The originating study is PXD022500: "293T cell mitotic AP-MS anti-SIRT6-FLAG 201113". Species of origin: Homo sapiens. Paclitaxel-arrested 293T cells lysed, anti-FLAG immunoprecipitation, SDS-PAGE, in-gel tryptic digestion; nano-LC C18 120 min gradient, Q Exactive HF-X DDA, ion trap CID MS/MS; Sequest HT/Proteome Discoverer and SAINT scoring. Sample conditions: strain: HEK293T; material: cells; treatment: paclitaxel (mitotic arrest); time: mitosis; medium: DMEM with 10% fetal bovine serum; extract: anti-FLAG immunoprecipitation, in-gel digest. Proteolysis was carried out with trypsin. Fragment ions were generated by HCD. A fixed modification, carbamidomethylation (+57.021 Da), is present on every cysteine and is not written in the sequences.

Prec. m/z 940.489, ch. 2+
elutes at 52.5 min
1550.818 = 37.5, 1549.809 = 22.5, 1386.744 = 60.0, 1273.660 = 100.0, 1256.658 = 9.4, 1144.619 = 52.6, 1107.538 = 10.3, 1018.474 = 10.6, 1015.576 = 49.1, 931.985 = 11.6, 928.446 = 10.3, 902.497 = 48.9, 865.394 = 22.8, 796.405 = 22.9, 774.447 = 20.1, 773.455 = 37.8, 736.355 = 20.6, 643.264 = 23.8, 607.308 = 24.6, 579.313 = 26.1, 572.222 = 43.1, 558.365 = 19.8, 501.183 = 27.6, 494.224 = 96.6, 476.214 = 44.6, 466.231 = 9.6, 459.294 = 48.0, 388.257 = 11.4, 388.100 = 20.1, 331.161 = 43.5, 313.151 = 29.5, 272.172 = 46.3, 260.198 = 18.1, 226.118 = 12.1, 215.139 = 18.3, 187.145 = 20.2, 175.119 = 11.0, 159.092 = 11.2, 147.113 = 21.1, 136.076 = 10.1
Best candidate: SDKYIEELESQVAQLK, probability 99%
Modified residues: none; Calculated monoisotopic mass: 1878.9575 Da; Explained intensity: 75%
Peak assignments: y1 = 147.113; y2 = 260.198; y3 = 388.257; y4 = 459.294; y5 = 558.365; y7 = 773.455; y8 = 902.497; y9 = 1015.576; y10 = 1144.619; y11 = 1273.660; y12 = 1386.744; y13 = 1549.809; b3 = 331.161; b4 = 494.224; b5 = 607.308; b6 = 736.355; b7 = 865.394; b9 = 1107.538; y11-NH3 = 1256.658; b3-H2O = 313.151; b4-H2O = 476.214; a4 = 466.231; a5 = 579.313; precursor-NH3 2+ = 931.985; imm(Y) = 136.076; y13 isotope = 1550.818